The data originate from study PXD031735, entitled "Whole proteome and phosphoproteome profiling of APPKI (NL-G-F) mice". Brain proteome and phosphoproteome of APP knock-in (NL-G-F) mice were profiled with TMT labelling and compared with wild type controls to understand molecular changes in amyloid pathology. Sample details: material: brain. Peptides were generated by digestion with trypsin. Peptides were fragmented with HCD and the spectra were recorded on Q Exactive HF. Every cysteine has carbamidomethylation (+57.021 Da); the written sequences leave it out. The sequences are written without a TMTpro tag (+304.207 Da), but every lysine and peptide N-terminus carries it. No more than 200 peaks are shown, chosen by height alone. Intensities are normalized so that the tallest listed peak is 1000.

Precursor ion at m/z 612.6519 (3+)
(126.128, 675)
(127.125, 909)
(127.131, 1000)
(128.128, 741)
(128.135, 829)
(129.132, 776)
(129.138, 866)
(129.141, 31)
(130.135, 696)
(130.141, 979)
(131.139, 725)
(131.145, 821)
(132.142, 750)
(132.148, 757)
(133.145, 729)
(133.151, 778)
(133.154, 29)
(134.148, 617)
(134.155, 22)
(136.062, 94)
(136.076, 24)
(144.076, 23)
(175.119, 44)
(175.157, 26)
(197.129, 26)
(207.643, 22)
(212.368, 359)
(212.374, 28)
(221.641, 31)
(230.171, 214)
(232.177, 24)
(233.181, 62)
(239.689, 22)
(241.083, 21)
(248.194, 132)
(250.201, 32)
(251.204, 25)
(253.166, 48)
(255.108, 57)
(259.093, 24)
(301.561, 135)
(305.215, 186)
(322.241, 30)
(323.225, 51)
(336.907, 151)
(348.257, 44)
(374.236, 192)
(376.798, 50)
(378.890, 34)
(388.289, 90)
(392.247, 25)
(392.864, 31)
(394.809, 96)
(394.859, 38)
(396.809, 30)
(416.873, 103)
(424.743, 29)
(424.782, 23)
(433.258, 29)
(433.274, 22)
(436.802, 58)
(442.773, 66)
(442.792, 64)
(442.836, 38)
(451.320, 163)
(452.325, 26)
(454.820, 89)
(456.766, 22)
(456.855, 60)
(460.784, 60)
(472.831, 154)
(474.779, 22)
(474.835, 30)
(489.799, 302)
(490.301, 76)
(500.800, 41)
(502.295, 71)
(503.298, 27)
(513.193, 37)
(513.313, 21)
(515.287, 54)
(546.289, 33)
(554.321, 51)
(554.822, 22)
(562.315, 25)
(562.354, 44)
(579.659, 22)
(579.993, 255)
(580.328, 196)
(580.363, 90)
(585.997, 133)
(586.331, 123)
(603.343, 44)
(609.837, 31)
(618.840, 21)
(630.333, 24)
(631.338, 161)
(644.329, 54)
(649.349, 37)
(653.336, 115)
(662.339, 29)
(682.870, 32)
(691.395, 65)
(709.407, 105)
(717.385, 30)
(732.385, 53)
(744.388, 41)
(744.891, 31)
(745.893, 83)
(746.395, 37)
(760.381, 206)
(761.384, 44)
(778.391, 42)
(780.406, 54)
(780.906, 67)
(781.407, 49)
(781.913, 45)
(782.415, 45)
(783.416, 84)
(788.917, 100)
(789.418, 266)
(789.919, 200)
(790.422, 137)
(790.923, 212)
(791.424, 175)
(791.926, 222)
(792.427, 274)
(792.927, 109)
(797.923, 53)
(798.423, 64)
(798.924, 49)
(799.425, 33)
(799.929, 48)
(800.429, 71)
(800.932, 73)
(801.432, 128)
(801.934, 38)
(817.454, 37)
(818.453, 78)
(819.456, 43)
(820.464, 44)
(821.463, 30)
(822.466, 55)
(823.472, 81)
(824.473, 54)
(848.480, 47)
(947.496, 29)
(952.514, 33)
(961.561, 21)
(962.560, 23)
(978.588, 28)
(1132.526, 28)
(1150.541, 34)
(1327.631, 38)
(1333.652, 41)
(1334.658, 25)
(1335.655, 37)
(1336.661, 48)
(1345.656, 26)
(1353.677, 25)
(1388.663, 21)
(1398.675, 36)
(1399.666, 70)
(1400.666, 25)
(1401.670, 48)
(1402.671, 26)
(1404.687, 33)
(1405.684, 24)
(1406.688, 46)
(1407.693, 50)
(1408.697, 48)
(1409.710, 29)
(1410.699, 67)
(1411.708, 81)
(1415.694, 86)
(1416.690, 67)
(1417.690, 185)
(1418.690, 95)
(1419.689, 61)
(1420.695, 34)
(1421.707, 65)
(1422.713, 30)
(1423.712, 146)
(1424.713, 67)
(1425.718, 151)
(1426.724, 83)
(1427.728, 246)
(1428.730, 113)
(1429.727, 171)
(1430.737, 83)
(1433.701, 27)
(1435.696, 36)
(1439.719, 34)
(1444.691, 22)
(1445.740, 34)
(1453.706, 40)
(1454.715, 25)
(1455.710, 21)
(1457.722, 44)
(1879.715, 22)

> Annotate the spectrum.
127.131: tag reporter, 130.141: tag reporter, 127.125: tag reporter, 129.138: tag reporter, 128.135: tag reporter, 131.145: tag reporter, 133.151: tag reporter, 129.132: tag reporter, 132.148: tag reporter, 132.142: tag reporter, 128.128: tag reporter, 133.145: tag reporter, 131.139: tag reporter, 130.135: tag reporter, 126.128: tag reporter, 134.148: tag reporter, 489.799: y5++, 579.993: p-H3PO4+++, 760.381: b4-H3PO4, 580.328: p-H3PO4+++ iso1, 305.215: cleaved tag, 451.320: y1, 631.338: b3-H3PO4, 709.407: y3, 580.363: y2, 490.301: y5++ iso1, 502.295: b2-H3PO4, 691.395: y3-H2O, 515.287: b6-H3PO4++, 644.329: b8-H3PO4++, 554.321: y6++, 848.480: y4-NH3, 761.384: b4-H3PO4 iso1, 562.354: y2-H2O, 682.870: y8++, 129.141: tag reporter, 609.837: y7-H2O++, 424.743: y4-NH3++, 133.154: tag reporter, 433.258: y4++, 978.588: y5, 503.298: b2-H3PO4 iso1, 452.325: y1 iso1, 962.560: y5-NH3 iso1, 134.155: tag reporter, 554.822: y6++ iso1, 618.840: y7++, 961.561: y5-NH3

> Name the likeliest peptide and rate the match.
S[Phospho]QEELREEK (prob. 99%)

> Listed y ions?
y1, y2, y3, y4, y5, y6, y7 and y8.

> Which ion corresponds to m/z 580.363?
Peak m/z 580.363 -> y2: the last 2 residues (EK), charge 1+.